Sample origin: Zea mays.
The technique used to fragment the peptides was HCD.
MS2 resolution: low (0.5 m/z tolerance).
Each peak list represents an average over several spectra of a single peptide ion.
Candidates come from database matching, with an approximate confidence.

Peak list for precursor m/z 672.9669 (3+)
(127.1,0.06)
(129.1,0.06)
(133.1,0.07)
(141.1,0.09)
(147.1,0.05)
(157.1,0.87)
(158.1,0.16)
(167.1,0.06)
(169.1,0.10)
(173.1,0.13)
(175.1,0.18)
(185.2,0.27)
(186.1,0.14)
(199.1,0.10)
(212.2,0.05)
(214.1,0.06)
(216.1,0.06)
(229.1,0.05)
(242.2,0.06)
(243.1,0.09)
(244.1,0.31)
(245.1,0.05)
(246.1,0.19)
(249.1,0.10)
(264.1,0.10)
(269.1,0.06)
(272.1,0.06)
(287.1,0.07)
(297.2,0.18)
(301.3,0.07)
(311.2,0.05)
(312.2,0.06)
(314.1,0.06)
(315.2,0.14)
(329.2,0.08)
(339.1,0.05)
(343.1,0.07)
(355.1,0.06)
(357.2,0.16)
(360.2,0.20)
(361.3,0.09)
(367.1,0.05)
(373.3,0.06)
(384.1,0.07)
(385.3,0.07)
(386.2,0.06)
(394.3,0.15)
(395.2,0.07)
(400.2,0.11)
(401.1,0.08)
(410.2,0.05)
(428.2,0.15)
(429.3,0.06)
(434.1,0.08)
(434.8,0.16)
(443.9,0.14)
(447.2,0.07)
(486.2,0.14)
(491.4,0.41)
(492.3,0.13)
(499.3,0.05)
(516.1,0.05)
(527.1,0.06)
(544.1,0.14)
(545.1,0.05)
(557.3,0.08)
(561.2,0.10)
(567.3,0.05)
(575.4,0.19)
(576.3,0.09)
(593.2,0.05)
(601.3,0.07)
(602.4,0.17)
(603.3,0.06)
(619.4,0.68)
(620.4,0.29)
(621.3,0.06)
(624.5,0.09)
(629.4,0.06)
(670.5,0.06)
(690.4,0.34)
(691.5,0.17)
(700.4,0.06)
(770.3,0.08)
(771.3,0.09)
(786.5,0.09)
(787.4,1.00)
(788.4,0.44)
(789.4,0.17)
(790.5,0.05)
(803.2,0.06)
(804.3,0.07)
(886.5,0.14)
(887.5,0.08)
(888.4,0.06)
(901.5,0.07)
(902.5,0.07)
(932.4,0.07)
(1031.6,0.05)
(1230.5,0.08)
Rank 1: AIN(deam)GALEC(cam)N(deam)GNNPAQMNAR
ID confidence: 0.75
Could also be: AIN(deam)GALEC(cam)NGNN(deam)PAQMNAR (0.10); AIN(deam)GALEC(cam)NGN(deam)NPAQMNAR (0.10)
The site of the modification is ambiguous.
Ions assigned under the best match:
* 157.1 = a2 or y1-H2O
* 175.1 = y1
* 185.2 = b2
* 229.1 = y2-NH3
* 246.1 = y2 or y4(2+)
* 357.2 = b4
* 360.2 = y3
* 394.3 = y7(2+)
* 410.2 = b5-H2O
* 428.2 = b5
* 429.3 = b5 M+1
* 491.4 = y4
* 492.3 = y4 M+1
* 601.3 = y5-H2O
* 602.4 = y5-NH3
* 603.3 = y5-NH3 M+1
* 619.4 = y5
* 620.4 = y5 M+1
* 670.5 = b7
* 690.4 = y6
* 691.5 = y6 M+1
* 786.5 = y14-H2O(2+)
* 787.4 = y7
* 788.4 = y7 M+1
* 886.5 = b17(2+)
* 901.5 = y8
* 1230.5 = b12